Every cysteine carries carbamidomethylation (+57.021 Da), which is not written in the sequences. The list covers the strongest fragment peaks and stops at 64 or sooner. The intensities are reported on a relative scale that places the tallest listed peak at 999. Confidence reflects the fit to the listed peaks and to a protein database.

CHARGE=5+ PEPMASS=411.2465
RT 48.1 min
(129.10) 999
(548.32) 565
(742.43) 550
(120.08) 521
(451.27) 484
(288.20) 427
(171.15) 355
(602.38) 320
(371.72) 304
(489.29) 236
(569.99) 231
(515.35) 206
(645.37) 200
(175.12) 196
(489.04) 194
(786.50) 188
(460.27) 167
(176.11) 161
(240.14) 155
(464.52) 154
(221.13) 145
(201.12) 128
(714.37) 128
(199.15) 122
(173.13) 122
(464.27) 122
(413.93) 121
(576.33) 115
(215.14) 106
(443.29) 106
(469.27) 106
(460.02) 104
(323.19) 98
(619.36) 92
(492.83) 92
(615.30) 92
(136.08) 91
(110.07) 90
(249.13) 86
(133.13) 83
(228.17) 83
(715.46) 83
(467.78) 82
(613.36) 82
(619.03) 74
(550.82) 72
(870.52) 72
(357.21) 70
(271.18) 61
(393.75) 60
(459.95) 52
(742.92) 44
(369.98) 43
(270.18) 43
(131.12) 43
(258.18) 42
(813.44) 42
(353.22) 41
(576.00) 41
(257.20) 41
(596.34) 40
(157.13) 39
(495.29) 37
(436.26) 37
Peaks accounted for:
175.12,y1
288.20,y2
451.27,y3
548.32,y4
645.37,y5
323.19,y5 2+
742.43,y6
371.72,y6 2+
870.52,y7
413.93,y10 3+
576.00,y14 3+
199.15,b2
813.44,b7
271.18,y2-NH3
171.15,a2
357.21,int. VKE
136.08,Y immonium
Potential peptides:
- VVKELEDLQKKPPPYLR (high, 99%)
PTMs: none | Chemical formula: C95H158N24O26 | Calculated mass: 2051.1779 Da | Error: +8.9 ppm | Explained intensity: 38% | Protein match: Ubiquitin/ISG15-conjugating enzyme E2 L6 (UBE2L6, O14933)

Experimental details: The sample analysed here came from Homo sapiens. Recorded for this sample: extract: whole proteome; method: triplex SILAC (light/medium/heavy), basic reversed-phase fractionation, Q Exactive; silac mix: light DMSO, medium lenalidomide 1 uM, heavy lenalidomide 10 uM; fraction: 17. Proteins were proteolysed with trypsin. MS2 fragmentation method: HCD.